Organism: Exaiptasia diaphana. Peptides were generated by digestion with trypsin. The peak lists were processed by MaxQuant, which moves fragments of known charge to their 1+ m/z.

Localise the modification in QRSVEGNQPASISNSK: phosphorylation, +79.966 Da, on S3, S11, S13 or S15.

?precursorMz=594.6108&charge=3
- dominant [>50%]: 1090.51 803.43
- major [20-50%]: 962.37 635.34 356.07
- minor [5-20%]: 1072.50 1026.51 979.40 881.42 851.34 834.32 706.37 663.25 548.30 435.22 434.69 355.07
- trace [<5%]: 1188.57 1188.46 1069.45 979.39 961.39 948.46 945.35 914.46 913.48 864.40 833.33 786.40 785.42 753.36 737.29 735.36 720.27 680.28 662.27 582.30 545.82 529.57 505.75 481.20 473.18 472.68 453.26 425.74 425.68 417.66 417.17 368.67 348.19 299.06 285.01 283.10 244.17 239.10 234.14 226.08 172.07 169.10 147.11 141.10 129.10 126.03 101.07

It is S3, and not S11, that fits y6 at 635.34, y7 at 706.37 and y8 at 803.43. y4 at 435.22, y6 at 635.34 and y8 at 803.43 will fit S3 but will not fit S13. The site that agrees with y4 at 435.22, y6 at 635.34 and y8 at 803.43 is S3 and not S15. The site is S3, that is, QRS(+79.97)VEGNQPASISNSK.

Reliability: 0.99
Peak annotations: 147.11 y1; 234.14 y2; 348.19 y3; 435.22 y4; 548.30 y5; 635.34 y6; 706.37 y7; 803.43 y8; 680.28 b5; 737.29 b6; 851.34 b7; 979.40 b8; 129.10 y1-H2O; 785.42 y8-H2O; 786.40 y8-NH3; 913.48 y9-H2O; 914.46 y9-NH3; 453.26 b4-H3PO4; 582.30 b5-H3PO4; 662.27 b5-H2O; 663.25 b5-NH3; 720.27 b6-NH3; 753.36 b7-H3PO4; 833.33 b7-H2O; 834.32 b7-NH3; 417.17 b7-H2O^2+; 417.66 b7-NH3^2+; 881.42 b8-H3PO4; 961.39 b8-H2O; 962.37 b8-NH3; 481.20 b8-H2O^2+; 101.07 a1; 141.10 internal-PA-CO; 169.10 internal-PA; 172.07 internal-GN